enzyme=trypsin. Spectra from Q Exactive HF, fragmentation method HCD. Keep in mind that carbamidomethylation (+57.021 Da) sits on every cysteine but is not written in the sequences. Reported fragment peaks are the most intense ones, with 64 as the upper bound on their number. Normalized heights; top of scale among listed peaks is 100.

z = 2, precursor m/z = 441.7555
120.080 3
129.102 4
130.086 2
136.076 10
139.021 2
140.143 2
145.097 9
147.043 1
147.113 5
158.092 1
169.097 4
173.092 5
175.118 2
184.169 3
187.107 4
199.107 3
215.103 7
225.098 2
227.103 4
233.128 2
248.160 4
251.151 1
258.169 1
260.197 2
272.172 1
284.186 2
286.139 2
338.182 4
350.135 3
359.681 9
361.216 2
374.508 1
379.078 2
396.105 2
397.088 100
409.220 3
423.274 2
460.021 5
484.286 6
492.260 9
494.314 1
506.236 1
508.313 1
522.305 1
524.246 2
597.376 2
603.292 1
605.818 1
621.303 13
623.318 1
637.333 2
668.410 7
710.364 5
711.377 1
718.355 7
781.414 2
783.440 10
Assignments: y1 = 147.113 | y2 = 260.197 | y4 = 484.286 | y5 = 597.376 | y6 = 668.410 | y7 = 783.440 | b2 = 215.103 | b3 = 286.139 | b6 = 623.318 | y1-H2O = 129.102 | y1-NH3 = 130.086 | a2 = 187.107
Match: VDAISHIK
Reliability: 0.99
Modified residues: none
Bonds covered: 6 of 7
Neutral mass: 881.496 Da
Residues whose order the peaks leave open: S5-H6